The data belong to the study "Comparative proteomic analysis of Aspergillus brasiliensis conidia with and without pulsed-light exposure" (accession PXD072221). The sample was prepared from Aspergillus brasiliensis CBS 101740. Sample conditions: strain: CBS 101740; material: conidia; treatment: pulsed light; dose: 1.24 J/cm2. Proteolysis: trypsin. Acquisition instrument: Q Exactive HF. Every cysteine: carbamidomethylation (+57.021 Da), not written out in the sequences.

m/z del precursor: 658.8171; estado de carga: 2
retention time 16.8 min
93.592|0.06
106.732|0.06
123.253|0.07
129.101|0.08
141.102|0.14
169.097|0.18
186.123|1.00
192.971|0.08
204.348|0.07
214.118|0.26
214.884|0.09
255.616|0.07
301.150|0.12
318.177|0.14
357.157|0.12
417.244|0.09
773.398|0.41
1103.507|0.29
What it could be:
  NVSNEPMQVNGK (90%)
Theoretical neutral mass: 1315.6190 Da; Precursor mass error: +0.5 ppm; Cleavages seen: 5 of 11; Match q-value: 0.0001; Precursor neutral mass: 1315.620 Da; Residues the ladder does not order: N1-V2, N4-E5, P6-Q8, N10-K12
Fragment matches: 186.123 = a(2); 773.398 = y(7); 1103.507 = y(10); 214.118 = b(2); 318.177 = y(3); 357.157 = PMQ internal; 301.150 = b(3); 417.244 = y(4); 129.101 = y(1)-18